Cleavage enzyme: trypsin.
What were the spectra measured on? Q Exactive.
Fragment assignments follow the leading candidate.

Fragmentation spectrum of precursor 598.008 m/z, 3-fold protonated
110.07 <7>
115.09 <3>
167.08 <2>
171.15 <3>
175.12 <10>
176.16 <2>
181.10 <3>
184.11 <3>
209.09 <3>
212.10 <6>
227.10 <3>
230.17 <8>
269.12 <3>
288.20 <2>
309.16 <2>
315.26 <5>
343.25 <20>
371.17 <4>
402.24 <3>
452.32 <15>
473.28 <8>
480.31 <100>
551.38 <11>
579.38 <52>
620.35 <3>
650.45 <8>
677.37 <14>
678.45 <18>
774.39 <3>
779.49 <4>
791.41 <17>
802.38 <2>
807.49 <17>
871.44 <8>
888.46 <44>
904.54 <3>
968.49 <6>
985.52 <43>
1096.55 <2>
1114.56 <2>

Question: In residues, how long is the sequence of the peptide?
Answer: The peptide has 14 residues.

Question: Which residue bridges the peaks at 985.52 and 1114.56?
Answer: Subtraction gives 129.04, which matches the residue mass of glutamate (E) (129.04).

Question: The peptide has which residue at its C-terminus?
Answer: Residue: arginine (R).

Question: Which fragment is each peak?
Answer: 480.31 = b_2 | 579.38 = b_3 | 888.46 = y_8 | 985.52 = y_9 | 343.25 = b_1 | 678.45 = b_4 | 807.49 = b_5 | 791.41 = y_7 | 452.32 = a_2 | 677.37 = y_6 | 551.38 = a_3 | 175.12 = y_1 | 871.44 = y_8-NH3 | 473.28 = y_4 | 230.17 = intact tag | 650.45 = a_4 | 110.07 = imm H | 212.10 = internal PN | 968.49 = y_9-NH3 | 315.26 = a_1 | 779.49 = a_5 | 774.39 = y_7-NH3 | 227.10 = internal EP | 620.35 = y_5 | 402.24 = y_3 | 209.09 = internal EP-H2O | 184.11 = internal PN-CO | 269.12 = internal PNG | 904.54 = b_6 | 1096.55 = y_10-H2O | 288.20 = y_2 | 309.16 = internal PPN | 1114.56 = y_10

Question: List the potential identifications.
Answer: (+229.16)-LHVVEPPNGFANLR 99%

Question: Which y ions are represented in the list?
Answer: y1, y2, y3, y4, y5, y6, y7, y8, y9 and y10.